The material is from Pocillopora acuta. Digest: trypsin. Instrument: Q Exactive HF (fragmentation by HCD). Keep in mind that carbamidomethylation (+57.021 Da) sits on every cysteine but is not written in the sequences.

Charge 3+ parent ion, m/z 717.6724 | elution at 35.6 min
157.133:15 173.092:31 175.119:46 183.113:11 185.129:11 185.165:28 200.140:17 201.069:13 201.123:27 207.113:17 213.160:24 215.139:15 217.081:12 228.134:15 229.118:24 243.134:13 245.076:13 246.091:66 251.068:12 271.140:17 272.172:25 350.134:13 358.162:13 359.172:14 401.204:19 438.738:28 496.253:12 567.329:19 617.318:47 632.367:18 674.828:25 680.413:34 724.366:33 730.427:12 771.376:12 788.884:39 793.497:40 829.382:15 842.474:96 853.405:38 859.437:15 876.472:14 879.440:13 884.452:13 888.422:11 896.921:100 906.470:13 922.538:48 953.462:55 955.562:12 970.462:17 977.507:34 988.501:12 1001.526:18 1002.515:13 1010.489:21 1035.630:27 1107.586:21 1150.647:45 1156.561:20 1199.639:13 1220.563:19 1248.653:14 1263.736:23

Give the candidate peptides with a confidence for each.
MNLSEEVDLEDYVARPDR
How sure: 99%
Next best: none found

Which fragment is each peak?
175.119	y1
246.091	b2
358.162	int. EEV
359.172	b3
438.738	y7(2+)
496.253	y8(2+)
617.318	y10(2+)
674.828	y11(2+)
724.366	y12(2+)
788.884	y13(2+)
853.405	y14(2+)
859.437	y7-NH3
876.472	y7
896.921	y15(2+)
953.462	y16(2+)
1010.489	y17(2+)